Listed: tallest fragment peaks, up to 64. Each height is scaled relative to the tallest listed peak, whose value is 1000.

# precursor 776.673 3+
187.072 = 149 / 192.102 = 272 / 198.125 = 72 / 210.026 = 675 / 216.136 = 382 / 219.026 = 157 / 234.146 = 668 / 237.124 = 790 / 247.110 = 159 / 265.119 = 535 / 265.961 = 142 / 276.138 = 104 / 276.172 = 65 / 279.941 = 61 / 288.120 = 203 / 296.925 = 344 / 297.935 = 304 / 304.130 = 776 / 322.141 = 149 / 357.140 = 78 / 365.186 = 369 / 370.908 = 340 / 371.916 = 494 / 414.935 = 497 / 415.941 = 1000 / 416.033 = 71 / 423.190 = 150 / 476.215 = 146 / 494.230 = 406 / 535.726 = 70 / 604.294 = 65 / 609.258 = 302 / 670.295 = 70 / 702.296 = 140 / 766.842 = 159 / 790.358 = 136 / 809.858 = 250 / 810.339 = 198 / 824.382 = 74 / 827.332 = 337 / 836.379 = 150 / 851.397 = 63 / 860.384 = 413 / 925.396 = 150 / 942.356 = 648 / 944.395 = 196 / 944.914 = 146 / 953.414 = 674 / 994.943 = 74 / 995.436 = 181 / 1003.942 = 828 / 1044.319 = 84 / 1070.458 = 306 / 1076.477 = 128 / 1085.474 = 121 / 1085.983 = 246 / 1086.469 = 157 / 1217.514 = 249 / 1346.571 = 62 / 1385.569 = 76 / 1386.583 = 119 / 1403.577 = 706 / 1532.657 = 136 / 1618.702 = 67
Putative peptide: GTYTGETSKGEFKDW(+31.99)DEMSK 90%
Modifications: dioxidation on W15
Bonds covered: 15 of 19
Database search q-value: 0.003
Residues the ladder does not order: G1-T2, G5-E6, S8-K9, S19-K20
What each peak is:
| m/z | ion |
|---|---|
| 187.072 | internal GE |
| 216.136 | y2-H2O |
| 234.146 | y2 |
| 237.124 | internal TY-CO |
| 247.110 | internal TY-H2O |
| 265.119 | internal TY |
| 276.172 | internal FK |
| 288.120 | internal TGE |
| 304.130 | b3-H2O |
| 322.141 | b3 |
| 365.186 | y3 |
| 423.190 | b4 |
| 476.215 | y4-H2O |
| 494.230 | y4 |
| 535.726 | y8++ |
| 609.258 | b6 |
| 702.296 | y11++ |
| 809.858 | y13++ |
| 827.332 | y6 |
| 860.384 | b15++ |
| 942.356 | y7 |
| 944.914 | y16-NH3++ |
| 953.414 | y16++ |
| 994.943 | y17-H2O++ |
| 995.436 | y17-NH3++ |
| 1003.942 | y17++ |
| 1070.458 | y8 |
| 1076.477 | y18-H2O++ |
| 1085.474 | y18++ |
| 1085.983 | y18++ 13C |
| 1217.514 | y9 |
| 1346.571 | y10 |
| 1385.569 | y11-H2O |
| 1386.583 | y11-H2O 13C |
| 1403.577 | y11 |
| 1618.702 | y13 |

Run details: enzyme=trypsin. Setup: Q Exactive HF, HCD.